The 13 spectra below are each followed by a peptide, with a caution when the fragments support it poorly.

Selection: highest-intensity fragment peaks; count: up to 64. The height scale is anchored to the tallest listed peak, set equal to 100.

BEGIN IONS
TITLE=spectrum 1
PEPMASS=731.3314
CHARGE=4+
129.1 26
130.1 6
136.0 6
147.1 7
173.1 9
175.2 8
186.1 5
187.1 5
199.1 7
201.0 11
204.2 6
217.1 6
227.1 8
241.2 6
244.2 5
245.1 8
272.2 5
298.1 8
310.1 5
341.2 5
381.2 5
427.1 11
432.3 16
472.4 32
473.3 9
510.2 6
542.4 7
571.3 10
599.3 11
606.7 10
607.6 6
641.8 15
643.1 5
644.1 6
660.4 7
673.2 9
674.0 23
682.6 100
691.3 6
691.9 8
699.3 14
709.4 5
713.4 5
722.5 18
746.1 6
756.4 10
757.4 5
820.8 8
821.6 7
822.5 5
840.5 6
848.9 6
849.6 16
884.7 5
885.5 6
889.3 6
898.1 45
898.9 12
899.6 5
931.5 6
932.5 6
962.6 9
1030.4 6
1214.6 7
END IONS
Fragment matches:
y1 +R	175.2
y4 +PLS	472.4
y5 +V	571.3
y6 +K	699.3
y7 +G	756.4
y8 +E	885.5
b2 +ED	245.1
b9	1030.4
y2-18	244.2
y6-17	682.6
y11-98	1214.6
y16-98(2+)	849.6
b2-18	227.1
b3-18	298.1
b4-18	427.1
a2	217.1
y16(3+) or y17-98(3+)	599.3
b12(2+) or y18-98(3+)	641.8
y17-98(2+) or y16(2+)	898.1
y4 M+1	473.3
y7 M+1	757.4
Peptide call: EDAEEQTVKPGPEEAMS(+79.97)EEGKVPLSR
Confidence: very strong
Mods: phosphorylation on S17

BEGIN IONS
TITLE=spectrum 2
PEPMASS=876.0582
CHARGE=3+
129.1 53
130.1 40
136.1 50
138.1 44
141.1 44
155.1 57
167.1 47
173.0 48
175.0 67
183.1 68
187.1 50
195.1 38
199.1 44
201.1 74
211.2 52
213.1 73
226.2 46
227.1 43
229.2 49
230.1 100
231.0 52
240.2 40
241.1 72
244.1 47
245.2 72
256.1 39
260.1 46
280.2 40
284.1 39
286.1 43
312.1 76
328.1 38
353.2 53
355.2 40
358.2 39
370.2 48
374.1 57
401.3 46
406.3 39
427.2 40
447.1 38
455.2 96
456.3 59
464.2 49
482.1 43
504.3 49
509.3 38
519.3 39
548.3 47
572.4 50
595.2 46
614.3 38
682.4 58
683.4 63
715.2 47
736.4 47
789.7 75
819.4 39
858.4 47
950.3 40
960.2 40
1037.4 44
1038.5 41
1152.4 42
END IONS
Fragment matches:
y1 +R	175.0
y4 +GCF	482.1
y5 +L	595.2
y6 +S	682.4
y7 +H	819.4
y8 +M	950.3
y9 +S	1037.4
y10 +D	1152.4
b2 +SL	201.1
y4-18	464.2
a2	173.0
Peptide call: SLPS(+79.97)LEDIDPDVLDSMHSLGCFR
Confidence: moderate
Other contenders: S(+79.97)LPSLEDIDPDVLDSMHSLGCFR, very weak

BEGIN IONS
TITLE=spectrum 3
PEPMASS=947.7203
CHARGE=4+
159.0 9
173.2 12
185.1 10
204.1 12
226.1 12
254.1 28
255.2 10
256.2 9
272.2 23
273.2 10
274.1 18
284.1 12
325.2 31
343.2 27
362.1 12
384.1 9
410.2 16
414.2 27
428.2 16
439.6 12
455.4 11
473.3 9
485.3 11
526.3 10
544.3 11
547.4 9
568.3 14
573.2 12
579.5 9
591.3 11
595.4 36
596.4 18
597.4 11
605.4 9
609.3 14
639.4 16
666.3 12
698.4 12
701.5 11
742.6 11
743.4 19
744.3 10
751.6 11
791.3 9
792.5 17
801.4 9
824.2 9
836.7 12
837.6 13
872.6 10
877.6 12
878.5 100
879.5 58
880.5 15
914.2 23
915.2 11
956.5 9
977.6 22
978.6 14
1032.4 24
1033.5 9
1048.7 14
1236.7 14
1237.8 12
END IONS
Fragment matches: none
Peptide call: no reliable match

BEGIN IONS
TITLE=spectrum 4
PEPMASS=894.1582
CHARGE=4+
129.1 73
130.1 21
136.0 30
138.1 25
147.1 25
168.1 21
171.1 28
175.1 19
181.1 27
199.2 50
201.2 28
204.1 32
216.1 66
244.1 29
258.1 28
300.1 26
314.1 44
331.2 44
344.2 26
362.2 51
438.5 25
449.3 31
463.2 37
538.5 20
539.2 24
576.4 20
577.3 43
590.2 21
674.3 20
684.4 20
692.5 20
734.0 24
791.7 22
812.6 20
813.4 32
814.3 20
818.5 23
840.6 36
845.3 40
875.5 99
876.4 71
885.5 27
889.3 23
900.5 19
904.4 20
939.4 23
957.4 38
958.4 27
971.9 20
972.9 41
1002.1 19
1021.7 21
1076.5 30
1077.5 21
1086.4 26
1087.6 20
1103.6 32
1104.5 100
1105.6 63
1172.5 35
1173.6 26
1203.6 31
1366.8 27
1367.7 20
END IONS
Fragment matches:
y1 +K	147.1
y2(2+) +Q	138.1
y3 +S	362.2
y4 +T	463.2
y5 +I	576.4
y8 +PSD	875.5
y10 +PM	1103.6
y17(2+)	972.9
b2 +LS	201.2
b8	813.4
b10 +SG	957.4
b11 +F	1104.5
b12 +V	1203.6
y1-18	129.1
y2-17	258.1
y3-18	344.2
y6-17	674.3
y11-98	1172.5
y15(2+) or y23-98(3+)	840.6
imm Y	136.0
b8 M+1	814.3
y8 M+1	876.4
b10 M+1	958.4
b11 M+1	1105.6
y11-98 M+1	1173.6
Peptide call: LSSVSSHDSGFVSQDPTYSKPPS(+79.97)PMPSDITSQK
Confidence: strong
Other contenders: LSSVSSHDSGFVSQDPTYS(+79.97)KPPSPMPSDITSQK, very weak
Mods: phosphorylation on S23

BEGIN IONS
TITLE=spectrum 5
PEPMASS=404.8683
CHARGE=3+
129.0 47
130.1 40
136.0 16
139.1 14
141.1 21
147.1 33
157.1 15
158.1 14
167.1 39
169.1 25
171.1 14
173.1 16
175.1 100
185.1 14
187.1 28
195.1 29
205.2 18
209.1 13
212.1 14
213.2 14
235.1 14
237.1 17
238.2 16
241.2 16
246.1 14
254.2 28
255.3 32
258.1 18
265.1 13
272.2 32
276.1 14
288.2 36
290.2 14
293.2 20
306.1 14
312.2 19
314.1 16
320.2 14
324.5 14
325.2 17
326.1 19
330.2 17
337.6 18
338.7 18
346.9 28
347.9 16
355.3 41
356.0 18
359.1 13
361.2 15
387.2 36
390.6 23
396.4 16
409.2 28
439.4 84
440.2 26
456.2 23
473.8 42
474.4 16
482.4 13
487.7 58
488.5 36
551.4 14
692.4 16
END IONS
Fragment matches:
y1 +R	175.1
y3 +PS	359.1
y4 +P	456.2
y6(2+) +PR	355.3
y8(2+) +PA	439.4
b2 +AP	169.1
y1-18	157.1
y9-98(2+)	473.8
b7-98(2+)	330.2
a2	141.1
Peptide call: APS(+79.97)PAPRPPSR
Confidence: strong
Mods: phosphorylation on S3

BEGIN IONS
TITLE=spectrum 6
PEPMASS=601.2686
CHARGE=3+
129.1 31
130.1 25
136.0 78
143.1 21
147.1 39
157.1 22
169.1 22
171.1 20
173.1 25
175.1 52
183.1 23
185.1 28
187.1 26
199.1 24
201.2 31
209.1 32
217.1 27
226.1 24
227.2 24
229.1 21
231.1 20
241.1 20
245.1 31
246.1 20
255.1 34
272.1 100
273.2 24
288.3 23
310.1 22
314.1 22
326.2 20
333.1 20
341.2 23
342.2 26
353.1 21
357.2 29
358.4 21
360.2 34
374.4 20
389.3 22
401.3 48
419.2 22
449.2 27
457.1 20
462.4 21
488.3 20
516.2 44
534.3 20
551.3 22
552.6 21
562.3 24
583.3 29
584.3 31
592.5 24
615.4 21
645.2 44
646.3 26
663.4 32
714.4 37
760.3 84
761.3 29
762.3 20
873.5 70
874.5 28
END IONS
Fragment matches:
y1 +R	175.1
y2 +P	272.1
y3 +E	401.3
y4 +D	516.2
y5 +E	645.2
y6 +D	760.3
y7 +L	873.5
b2 +VT	201.2
y1-18	157.1
b2-18	183.1
a2	173.1
imm Y	136.0
y6 M+1	761.3
y7 M+1	874.5
Peptide call: VTS(+79.97)PTTYVLDEDEPR
Confidence: weak
Other contenders: VTSPTT(+79.97)YVLDEDEPR, very weak; VTSPT(+79.97)TYVLDEDEPR, very weak; VT(+79.97)SPTTYVLDEDEPR, very weak

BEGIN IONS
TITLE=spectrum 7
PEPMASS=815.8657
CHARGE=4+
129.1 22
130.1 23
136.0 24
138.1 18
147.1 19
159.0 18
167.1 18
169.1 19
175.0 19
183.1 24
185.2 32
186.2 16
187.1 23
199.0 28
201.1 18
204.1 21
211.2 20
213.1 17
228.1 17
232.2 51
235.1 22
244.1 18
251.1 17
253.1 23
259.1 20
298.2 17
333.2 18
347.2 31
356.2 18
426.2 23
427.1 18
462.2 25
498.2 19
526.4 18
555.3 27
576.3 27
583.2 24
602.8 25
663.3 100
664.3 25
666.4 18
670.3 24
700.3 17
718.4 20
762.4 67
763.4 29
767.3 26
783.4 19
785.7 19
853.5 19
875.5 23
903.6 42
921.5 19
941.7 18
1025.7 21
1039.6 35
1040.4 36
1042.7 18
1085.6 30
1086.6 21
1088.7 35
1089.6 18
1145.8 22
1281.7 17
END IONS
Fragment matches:
y1 +R	175.0
y2 +G	232.2
y3 +D	347.2
y4 +D	462.2
y5 +N	576.3
y6 +S	663.3
y7 +V	762.4
y8 +I	875.5
y10 +PI	1085.6
y12 +PV	1281.7
b3 +AFN	333.2
b5 +LH	583.2
b6 +S	670.3
b7 +L	783.4
b19(2+)	1088.7
b2-18	201.1
b13-98(2+)	700.3
b17-98(2+)	941.7
a5	555.3
y6 M+1	664.3
y7 M+1	763.4
Peptide call: AFNLHSLSSES(+79.97)EDDTEHPVPIIVSNDDGR
Confidence: weak
Other contenders: AFNLHSLSSESEDDT(+79.97)EHPVPIIVSNDDGR, very weak; AFNLHSLSS(+79.97)ESEDDTEHPVPIIVSNDDGR, very weak; AFNLHSLS(+79.97)SESEDDTEHPVPIIVSNDDGR, very weak

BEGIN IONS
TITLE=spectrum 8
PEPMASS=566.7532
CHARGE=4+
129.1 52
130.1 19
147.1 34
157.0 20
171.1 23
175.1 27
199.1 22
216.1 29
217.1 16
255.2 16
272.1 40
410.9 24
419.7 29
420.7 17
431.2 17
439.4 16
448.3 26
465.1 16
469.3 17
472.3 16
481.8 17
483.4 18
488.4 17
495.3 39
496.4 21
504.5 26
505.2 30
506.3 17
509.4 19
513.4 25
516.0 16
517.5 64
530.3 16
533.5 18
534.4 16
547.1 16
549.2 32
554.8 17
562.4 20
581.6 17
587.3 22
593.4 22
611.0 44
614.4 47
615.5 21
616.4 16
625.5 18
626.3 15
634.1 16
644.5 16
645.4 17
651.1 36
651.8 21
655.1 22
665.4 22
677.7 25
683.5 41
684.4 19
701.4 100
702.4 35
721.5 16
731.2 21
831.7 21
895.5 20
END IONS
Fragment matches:
y1 +R	175.1
y2 +P	272.1
y4 +QI	513.4
y5 +T	614.4
y6 +S	701.4
y8 +GH	895.5
y8(2+)	448.3
y11(2+) +PDL	611.0
b2 +TN	216.1
b5 +SSD	505.2
b8(2+) +SER	439.4
y2-17	255.2
y4-18	495.3
y12-98(2+)	645.4
b2-17	199.1
y5 M+1	615.5
y6 M+1	702.4
Peptide call: TNSSDSERS(+79.97)PDLGHSTQIPR
Confidence: moderate
Other contenders: TNSSDS(+79.97)ERSPDLGHSTQIPR, very weak; TNS(+79.97)SDSERSPDLGHSTQIPR, very weak; TNSS(+79.97)DSERSPDLGHSTQIPR, very weak

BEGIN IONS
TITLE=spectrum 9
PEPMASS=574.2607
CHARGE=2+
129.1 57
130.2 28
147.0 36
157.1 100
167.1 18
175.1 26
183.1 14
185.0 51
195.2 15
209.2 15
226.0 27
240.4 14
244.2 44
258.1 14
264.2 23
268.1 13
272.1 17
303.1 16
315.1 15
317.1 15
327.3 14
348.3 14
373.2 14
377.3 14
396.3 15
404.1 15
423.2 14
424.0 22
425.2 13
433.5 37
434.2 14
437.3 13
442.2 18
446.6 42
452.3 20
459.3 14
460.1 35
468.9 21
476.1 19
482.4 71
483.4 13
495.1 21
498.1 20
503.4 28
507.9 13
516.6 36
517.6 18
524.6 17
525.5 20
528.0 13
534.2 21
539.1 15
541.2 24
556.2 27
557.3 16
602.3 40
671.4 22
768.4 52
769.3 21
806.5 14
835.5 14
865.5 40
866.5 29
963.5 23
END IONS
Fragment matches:
y1 +R	175.1
y2 +Q	303.1
y3 +T	404.1
y5 +PT	602.3
y6 +S(+79.97)	769.3
y8 +PP	963.5
y8(2+)	482.4
b2 +SP	185.0
y6-98	671.4
y7-98	768.4
y8-98	865.5
b2-18	167.1
b3-18	264.2
a2	157.1
y7(2+) or y8-98(2+)	433.5
p-98(2+)	525.5
Peptide call: SPPPS(+79.97)PTTQR
Confidence: very strong
Mods: phosphorylation on S5

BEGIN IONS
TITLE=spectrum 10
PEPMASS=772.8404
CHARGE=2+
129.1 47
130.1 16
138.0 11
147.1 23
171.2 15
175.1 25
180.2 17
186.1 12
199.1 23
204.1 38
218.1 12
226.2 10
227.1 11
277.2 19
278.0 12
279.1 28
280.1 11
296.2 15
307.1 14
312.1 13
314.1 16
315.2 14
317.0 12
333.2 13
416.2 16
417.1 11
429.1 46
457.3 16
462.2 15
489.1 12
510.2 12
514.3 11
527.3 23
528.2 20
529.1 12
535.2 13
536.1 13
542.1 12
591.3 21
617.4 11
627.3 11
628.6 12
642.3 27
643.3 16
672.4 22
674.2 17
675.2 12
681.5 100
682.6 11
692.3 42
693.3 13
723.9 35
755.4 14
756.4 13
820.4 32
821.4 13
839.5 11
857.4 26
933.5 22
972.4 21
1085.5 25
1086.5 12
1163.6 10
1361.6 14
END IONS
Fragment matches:
y1 +K	147.1
y2 +G	204.1
y3 +E	333.2
y4 +E	462.2
y5 +E	591.3
y6 +T	692.3
y7 +K	820.4
y8 +L	933.5
y10 +DD	1163.6
y1-18	129.1
y2-18	186.1
b5-98	514.3
b6-98	627.3
b7-98	755.4
b8-98(2+)	429.1
p-98(2+)	723.9
y6 M+1	693.3
y7 M+1	821.4
Peptide call: LS(+79.97)TDDLKTEEEGK
Confidence: weak
Other contenders: LST(+79.97)DDLKTEEEGK, weak

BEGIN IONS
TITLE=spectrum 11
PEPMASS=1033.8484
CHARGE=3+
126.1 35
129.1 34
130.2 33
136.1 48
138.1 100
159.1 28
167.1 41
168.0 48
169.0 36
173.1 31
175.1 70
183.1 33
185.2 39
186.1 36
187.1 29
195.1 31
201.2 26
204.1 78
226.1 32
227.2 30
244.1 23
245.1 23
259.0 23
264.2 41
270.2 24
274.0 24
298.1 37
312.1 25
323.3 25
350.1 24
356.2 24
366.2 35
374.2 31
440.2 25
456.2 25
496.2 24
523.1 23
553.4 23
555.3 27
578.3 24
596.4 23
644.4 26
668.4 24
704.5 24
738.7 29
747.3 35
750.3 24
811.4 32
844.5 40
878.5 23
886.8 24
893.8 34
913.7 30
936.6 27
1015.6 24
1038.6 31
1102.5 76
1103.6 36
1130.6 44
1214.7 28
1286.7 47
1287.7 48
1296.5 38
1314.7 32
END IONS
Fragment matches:
y1 +R	175.1
y2 +H	312.1
y4 +LA	496.2
y7 +LTT	811.4
y9 +VQ	1038.6
y16(2+)	893.8
y20(2+)	1102.5
b2 +LR	270.2
b10	1130.6
b12 +PS	1314.7
b16(2+)	886.8
b3-17 or y6(2+)	350.1
b8-18 or b16-17(2+)	878.5
Peptide call: LRPQSVQSSFPSPPS(+79.97)PSSDVQLTTLAHR
Confidence: weak
Other contenders: LRPQSVQSSFPSPPSPSS(+79.97)DVQLTTLAHR, very weak; LRPQSVQSSFPSPPSPS(+79.97)SDVQLTTLAHR, very weak

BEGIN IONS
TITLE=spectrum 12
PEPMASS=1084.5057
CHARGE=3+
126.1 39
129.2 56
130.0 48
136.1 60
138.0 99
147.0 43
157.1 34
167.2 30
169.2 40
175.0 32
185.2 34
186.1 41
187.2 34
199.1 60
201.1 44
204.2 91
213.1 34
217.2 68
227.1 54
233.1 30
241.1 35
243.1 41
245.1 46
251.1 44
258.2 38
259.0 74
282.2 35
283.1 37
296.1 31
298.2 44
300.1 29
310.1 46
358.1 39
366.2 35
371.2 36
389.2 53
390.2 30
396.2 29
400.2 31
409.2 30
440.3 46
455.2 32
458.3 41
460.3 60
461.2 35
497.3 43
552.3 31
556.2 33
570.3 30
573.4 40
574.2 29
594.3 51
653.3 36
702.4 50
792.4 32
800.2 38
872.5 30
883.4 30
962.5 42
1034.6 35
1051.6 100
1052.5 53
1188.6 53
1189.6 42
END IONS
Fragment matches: none
Peptide call: no peptide assigned

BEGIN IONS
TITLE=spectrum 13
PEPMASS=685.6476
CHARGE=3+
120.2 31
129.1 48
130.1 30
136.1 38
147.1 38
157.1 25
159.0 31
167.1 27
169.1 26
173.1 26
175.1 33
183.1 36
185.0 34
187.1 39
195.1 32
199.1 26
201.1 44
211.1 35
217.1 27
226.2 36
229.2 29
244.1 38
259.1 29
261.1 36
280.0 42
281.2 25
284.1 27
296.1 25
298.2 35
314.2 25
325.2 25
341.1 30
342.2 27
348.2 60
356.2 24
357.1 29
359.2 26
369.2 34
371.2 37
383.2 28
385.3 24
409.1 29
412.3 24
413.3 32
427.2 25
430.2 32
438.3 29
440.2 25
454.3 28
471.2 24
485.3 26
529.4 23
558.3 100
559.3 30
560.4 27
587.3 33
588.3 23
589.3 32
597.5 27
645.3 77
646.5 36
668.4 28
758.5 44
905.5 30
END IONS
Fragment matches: none
Peptide call: unassigned

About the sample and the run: The sample derives from Mus musculus. Recorded on Orbitrap Fusion Lumos. Fragment m/z values are accurate only to about 0.5.